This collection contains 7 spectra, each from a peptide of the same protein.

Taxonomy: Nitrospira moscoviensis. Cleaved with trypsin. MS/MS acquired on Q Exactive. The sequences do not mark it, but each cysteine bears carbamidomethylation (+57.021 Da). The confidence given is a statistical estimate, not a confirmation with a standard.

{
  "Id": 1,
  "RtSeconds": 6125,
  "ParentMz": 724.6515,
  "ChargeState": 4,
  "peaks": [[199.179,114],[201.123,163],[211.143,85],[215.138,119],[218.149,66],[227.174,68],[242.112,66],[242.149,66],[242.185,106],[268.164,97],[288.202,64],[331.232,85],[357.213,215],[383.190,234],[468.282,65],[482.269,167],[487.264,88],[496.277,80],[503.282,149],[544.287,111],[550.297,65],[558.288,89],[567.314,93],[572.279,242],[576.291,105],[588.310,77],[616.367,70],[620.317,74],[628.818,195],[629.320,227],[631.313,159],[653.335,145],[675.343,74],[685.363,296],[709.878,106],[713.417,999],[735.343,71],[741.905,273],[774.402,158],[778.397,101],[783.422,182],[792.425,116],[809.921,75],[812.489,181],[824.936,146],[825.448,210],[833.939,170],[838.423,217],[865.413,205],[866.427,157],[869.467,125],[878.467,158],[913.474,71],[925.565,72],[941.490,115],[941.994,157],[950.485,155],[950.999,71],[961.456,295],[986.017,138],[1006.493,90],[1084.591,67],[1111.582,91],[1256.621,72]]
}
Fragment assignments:
mz,ion
199.179,int(IL-CO)
201.123,y2-NH3
211.143,int(PL)
215.138,int(TI)
218.149,y2
227.174,int(IL)
242.149,int(GAL)
268.164,int(PLG)
331.232,y3
357.213,y7 2+
383.190,int(PLGD)
496.277,int(PLGDL)
503.282,y5
567.314,int(PLGDLA)
572.279,b10 2+
616.367,y6
620.317,b5
628.818,b11 2+
629.320,b11 2+ iso1
685.363,b12 2+
713.417,y7
735.343,b6
741.905,b13 2+
783.422,b14-H2O 2+
792.425,b14 2+
812.489,y8
833.939,b15-H2O 2+
869.467,b16-H2O 2+
878.467,b16 2+
913.474,b17-NH3 2+
925.565,y9
941.490,b18-H2O 2+
941.994,b18-NH3 2+
950.485,b18 2+
986.017,b19 2+
1006.493,b9
1256.621,b11
Match: YRNSVDTIGHILLTTASGALVPLGDLAK
Certainty: very strong, 99%

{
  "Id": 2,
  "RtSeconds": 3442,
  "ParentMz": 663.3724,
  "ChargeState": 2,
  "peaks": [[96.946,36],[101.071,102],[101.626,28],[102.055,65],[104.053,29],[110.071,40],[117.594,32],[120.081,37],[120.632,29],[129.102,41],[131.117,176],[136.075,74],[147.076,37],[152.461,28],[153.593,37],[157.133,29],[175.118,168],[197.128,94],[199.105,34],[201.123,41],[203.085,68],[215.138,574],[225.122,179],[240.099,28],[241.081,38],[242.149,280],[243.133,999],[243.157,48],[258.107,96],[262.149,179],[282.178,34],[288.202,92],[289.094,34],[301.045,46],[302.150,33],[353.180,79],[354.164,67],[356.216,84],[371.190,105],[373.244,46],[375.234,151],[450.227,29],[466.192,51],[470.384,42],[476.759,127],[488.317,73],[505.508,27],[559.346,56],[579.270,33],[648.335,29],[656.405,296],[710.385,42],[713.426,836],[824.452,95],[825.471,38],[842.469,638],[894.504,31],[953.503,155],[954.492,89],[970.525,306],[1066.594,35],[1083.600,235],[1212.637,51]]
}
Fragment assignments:
mz,ion
101.071,immonium Q
102.055,immonium E
175.118,y1
201.123,int(IS)
215.138,a2
225.122,b2-H2O
240.099,int(QE-H2O)
242.149,int(LQ)
243.133,b2
258.107,int(QE)
262.149,y2
282.178,int(PAL)
353.180,int(ELQ-H2O)
356.216,b3
371.190,int(ELQ)
375.234,y3
476.759,y9-H2O 2+
488.317,y4
656.405,y6
713.426,y7
824.452,y8-H2O
842.469,y8
953.503,y9-NH3
970.525,y9
1083.600,y10
Match: IELQEGPALISR
Certainty: very strong, 99%

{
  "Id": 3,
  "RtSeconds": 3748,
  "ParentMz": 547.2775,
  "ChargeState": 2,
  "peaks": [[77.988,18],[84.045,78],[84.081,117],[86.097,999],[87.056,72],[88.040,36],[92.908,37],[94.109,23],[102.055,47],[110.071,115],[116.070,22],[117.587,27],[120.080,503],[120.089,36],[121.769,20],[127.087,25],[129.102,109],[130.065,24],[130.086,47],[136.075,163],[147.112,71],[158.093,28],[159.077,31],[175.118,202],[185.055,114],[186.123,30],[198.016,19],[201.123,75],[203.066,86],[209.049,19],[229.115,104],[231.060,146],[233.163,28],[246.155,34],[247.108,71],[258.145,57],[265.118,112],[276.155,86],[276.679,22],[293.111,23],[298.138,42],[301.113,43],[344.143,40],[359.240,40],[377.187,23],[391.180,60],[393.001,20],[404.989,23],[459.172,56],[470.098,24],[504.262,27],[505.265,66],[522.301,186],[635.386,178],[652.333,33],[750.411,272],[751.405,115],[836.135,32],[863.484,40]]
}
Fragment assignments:
mz,ion
86.097,immonium L/I
88.040,a1
136.075,immonium Y
158.093,y1-NH3
175.118,y1
201.123,int(DI-CO)
203.066,a2
229.115,int(DI)
231.060,b2
246.155,y2
344.143,b3
359.240,y3
459.172,b4
505.265,int(IDIY)
522.301,y4
635.386,y5
750.411,y6
Match: DDIDIYLAR
Certainty: very strong, 99%

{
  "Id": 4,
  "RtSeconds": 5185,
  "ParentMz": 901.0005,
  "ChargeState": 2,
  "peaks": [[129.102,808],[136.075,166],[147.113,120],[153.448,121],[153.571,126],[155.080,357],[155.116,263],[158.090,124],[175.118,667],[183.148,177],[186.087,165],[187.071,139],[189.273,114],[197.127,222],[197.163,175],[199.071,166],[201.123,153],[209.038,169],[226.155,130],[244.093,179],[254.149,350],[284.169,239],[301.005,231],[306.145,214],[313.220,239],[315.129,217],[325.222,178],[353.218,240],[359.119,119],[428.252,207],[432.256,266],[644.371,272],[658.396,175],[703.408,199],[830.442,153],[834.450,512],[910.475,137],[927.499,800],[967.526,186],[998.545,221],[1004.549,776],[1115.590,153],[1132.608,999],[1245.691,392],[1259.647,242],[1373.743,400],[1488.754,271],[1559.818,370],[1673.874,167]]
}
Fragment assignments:
mz,ion
158.090,y1-NH3
175.118,y1
313.220,b3
315.129,int(ADQ)
428.252,b4
432.256,y4
703.408,y7
834.450,y8
1004.549,y10
1115.590,y11-NH3
1132.608,y11
1245.691,y12
1373.743,y13
1559.818,y15
Match: KLADQIQGIMTGITGVR
Certainty: very strong, 99%

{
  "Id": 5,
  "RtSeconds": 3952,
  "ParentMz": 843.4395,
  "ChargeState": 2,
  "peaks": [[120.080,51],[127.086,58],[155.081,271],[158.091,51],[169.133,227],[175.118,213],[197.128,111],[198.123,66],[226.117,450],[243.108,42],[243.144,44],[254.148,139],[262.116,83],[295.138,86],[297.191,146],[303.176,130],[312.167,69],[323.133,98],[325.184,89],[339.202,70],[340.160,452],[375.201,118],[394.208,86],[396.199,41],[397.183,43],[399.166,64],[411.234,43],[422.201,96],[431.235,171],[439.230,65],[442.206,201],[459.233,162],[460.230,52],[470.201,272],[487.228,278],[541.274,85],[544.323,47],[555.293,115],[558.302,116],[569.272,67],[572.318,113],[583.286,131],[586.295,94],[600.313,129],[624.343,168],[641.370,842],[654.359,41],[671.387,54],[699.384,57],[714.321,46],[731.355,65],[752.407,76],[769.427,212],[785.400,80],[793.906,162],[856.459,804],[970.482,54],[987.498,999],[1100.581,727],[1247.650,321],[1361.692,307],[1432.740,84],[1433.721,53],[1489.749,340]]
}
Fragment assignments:
mz,ion
120.080,immonium F
127.086,int(PG-CO)
155.081,int(PG)
158.091,y1-NH3
169.133,a2
175.118,y1
197.128,b2
198.123,int(QP-CO)
226.117,int(QP)
243.108,int(GAN)
254.148,b3
262.116,int(NF)
297.191,a4
303.176,y2
325.184,b4
339.202,int(QPI)
340.160,int(PGAN)
375.201,int(NFL)
411.234,a5
422.201,b5-NH3
431.235,y3
439.230,b5
487.228,int(PGANF)
544.323,y4
558.302,a6
569.272,b6-NH3
586.295,b6
600.313,int(PGANFL)
641.370,y5
671.387,a7
699.384,b7
752.407,y6-NH3
769.427,y6
785.400,y14-NH3 2+
793.906,y14 2+
856.459,y7
970.482,y8-NH3
987.498,y8
1100.581,y9
1247.650,y10
1361.692,y11
1432.740,y12
1489.749,y13
Match: VPGANFLMSQPIQQR
Certainty: very strong, 99%

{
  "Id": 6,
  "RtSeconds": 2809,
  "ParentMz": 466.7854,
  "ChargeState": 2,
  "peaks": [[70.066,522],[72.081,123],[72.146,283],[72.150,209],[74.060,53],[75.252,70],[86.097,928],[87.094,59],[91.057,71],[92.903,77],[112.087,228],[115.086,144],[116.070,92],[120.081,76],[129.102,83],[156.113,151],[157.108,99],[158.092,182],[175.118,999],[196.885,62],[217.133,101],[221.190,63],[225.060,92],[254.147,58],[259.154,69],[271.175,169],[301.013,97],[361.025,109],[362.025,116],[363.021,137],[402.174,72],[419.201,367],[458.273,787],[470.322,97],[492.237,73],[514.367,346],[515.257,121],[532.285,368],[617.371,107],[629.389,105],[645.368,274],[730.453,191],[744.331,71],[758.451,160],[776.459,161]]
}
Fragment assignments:
mz,ion
86.097,immonium L/I
112.087,immonium R-NH3
120.081,immonium F
157.108,y1-H2O
158.092,y1-NH3
175.118,y1
271.175,y2-NH3
402.174,b3-NH3
419.201,b3
458.273,precursor-NH3 2+
514.367,y4
515.257,b4-NH3
532.285,b4
617.371,a5
629.389,y5
645.368,b5
730.453,a6
758.451,b6
776.459,y6
Match: RFDLILR
Certainty: very strong, 99%

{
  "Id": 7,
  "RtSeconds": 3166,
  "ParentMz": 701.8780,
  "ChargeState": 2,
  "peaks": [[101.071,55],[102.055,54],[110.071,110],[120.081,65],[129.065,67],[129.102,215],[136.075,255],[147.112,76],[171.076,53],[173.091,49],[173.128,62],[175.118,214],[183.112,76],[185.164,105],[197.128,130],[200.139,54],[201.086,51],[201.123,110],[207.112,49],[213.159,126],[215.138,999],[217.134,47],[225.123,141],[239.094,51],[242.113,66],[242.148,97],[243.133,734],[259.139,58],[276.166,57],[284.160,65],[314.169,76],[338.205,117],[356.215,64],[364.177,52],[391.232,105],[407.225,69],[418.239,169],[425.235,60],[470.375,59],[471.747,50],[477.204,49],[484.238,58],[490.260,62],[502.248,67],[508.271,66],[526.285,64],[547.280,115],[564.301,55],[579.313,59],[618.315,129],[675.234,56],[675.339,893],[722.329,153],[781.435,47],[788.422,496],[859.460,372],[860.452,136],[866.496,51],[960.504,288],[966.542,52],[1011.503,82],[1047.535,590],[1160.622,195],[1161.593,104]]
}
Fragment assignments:
mz,ion
101.071,int(GA-CO)
102.055,a1
129.065,int(GA)
173.091,int(TA)
173.128,int(IS-CO)
175.118,y1
183.112,int(IS-H2O)
201.086,int(AE)
201.123,int(IS)
215.138,a2
225.123,b2-H2O
242.148,int(AIG)
243.133,b2
259.139,y2-NH3
276.166,y2
338.205,b3-H2O
356.215,b3
418.239,y4
425.235,b4-H2O
471.747,y10-H2O 2+
526.285,b5-H2O
547.280,y5
618.315,y6
675.339,y7
788.422,y8
859.460,y9
960.504,y10
1047.535,y11
1160.622,y12
Match: EIISTAIGAEAATR
Certainty: very strong, 99%

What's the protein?
Cation efflux system protein CzcA (czcA, A0A0K2GDU9).

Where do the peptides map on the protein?
DDIDIYLAR (98-106), VPGANFLMSQPIQQR (655-669), KLADQIQGIMTGITGVR (695-711), EIISTAIGAEAATR (745-758), RFDLILR (765-771), YRNSVDTIGHILLTTASGALVPLGDLAK (776-803), IELQEGPALISR (804-815).

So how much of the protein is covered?
They account for 102 of the protein's 1055 residues (10%).